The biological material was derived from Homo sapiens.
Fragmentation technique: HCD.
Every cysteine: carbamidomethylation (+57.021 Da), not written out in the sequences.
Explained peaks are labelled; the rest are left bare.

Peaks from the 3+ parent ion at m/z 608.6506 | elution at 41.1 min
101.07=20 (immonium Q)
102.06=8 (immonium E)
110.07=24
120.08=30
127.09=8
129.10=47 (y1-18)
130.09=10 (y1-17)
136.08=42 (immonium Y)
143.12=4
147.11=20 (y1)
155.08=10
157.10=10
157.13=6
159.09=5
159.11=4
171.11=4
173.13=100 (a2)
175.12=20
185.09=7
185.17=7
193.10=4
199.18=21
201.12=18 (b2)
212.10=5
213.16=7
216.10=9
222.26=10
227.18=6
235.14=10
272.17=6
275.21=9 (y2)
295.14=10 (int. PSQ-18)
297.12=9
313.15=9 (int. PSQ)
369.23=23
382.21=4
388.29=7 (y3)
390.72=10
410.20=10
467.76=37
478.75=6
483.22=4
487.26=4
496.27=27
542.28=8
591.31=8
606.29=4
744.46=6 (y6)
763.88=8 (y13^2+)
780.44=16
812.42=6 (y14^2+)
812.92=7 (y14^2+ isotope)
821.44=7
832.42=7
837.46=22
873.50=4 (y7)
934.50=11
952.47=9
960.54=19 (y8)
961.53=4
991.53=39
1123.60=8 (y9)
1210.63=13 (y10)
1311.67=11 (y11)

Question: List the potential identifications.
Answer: SLPSQTSYSENEILKK, probability 99%

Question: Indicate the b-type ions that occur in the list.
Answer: b2.

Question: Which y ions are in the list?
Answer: y1, y2, y3, y6, y7, y8, y9, y10, y11, y13 and y14.